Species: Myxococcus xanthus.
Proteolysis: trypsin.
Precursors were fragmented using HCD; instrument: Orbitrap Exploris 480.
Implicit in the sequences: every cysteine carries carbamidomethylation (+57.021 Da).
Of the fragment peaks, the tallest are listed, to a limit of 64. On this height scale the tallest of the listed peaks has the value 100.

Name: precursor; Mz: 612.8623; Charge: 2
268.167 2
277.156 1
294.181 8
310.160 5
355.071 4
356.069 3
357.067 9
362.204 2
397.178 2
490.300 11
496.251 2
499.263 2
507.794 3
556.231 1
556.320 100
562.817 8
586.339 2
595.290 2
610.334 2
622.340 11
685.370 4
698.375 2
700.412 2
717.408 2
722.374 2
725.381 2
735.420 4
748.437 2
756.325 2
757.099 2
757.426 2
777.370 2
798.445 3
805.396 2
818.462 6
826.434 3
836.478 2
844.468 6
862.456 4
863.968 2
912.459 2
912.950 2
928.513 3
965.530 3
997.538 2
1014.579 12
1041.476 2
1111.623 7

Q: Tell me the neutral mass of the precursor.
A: Evaluating 2 × (m/z − 1.00728) gives 1223.710 Da.

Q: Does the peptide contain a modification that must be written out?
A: Yes. Present: biotinylation on K5.

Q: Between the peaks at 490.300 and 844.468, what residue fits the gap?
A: Between the peaks lies a gap of 354.168, matching lysine (K) with biotinylation, for which the residue mass is 354.173.

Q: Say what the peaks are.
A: y2+ +FK at 294.181; y4+ +PV at 490.300; y5+ +K[+226.0776] at 844.468; y7+ +GL at 1014.579; y7++ at 507.794; y8+ +P at 1111.623; y8++ at 556.320; b3+ +IPG at 268.167; b5+ +LK[+226.0776] at 735.420; y2-NH3+ at 277.156; y7-NH3+ at 997.538; b5-H2O+ at 717.408; internal-PGLK[+226.0776] at 622.340; internal-PGLK[+226.0776]PV at 818.462

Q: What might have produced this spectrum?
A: IPGLK[+226.0776]PVFK 0.90

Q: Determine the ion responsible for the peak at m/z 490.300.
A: Ion: y4+. m/z: 490.300. Corresponds to the last 4 residues (PVFK), charge 1+.